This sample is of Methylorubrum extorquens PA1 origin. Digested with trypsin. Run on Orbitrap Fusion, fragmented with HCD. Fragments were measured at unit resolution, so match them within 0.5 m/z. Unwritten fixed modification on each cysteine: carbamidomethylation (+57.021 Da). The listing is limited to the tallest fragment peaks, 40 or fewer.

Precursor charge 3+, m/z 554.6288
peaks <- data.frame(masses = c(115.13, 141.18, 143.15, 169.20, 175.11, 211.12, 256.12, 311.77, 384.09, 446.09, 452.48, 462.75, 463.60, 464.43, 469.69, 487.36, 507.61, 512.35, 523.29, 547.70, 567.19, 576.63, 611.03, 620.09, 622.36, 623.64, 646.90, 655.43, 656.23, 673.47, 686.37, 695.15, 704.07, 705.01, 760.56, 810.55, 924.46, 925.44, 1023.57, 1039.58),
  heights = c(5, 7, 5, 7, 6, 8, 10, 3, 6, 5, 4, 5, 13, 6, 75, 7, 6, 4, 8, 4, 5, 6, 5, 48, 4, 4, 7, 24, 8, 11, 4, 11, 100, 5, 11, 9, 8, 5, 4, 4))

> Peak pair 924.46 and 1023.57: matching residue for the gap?
The gap comes to 99.11. The residue that fits is valine (V), residue mass 99.07.

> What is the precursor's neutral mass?
1660.865 Da, which is the difference m/z − 1.00728 multiplied by 3.

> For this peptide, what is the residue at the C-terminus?
R, arginine.

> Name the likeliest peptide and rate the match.
AALPASGAVNHADQLAR
Assignment confidence: 99%
Close rivals: none in contention

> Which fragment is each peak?
ion	m/z
a2+	115.13
b2+	143.15
y1+	175.11
b3+	256.12
y8++	462.75
y14+++	469.69
y4+	487.36
y9++	512.35
y10++	547.70
y11++	576.63
y12-H2O++	611.03
y12++	620.09
y13++ or y6-H2O+	655.43
y6+	673.47
y14-H2O++	695.15
y14++	704.07
y15++	760.56
y7+	810.55
y8+	924.46
y8+ M+1	925.44
y9+	1023.57

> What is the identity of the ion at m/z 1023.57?
You are looking at y9+ at m/z 1023.57, which corresponds to the last 9 residues (VNHADQLAR), charge 1+.